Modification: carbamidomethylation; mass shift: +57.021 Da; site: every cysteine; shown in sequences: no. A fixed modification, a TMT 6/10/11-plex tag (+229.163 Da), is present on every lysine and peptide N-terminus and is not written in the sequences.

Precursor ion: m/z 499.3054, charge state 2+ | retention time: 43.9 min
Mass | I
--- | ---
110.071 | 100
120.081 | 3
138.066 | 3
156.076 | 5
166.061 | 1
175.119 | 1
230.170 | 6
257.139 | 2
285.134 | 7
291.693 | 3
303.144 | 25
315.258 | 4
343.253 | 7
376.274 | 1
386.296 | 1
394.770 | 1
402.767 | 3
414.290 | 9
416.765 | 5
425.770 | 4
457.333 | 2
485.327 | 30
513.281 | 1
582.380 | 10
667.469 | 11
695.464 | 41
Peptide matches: {"IAAPLHF": "99%"}
Modified residues: only the fixed ones | Elemental formula: C46[13C]4H77N10[15N]O10 | Mass error: +0.3 ppm | Explained intensity: 91% | Cleavages seen: 6 of 6 | Neutral mass: 996.596 Da
Peak identities:
- imm(H), 110.071
- imm(F), 120.081
- tag ion, 230.170
- y2-H2O, 285.134
- y2, 303.144
- a1, 315.258
- b1, 343.253
- a2, 386.296
- b2, 414.290
- b6++, 416.765
- a3, 457.333
- b3, 485.327
- y4, 513.281
- b4, 582.380
- a5, 667.469
- b5, 695.464

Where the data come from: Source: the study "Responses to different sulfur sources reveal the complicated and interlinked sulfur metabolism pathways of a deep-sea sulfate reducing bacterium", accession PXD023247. The sample derives from Oceanidesulfovibrio marinus. Sample conditions: run type: fraction series; strain: CS1; material: cells. Proteolytic enzyme: trypsin. Instrument and fragmentation method: Q Exactive Plus, HCD.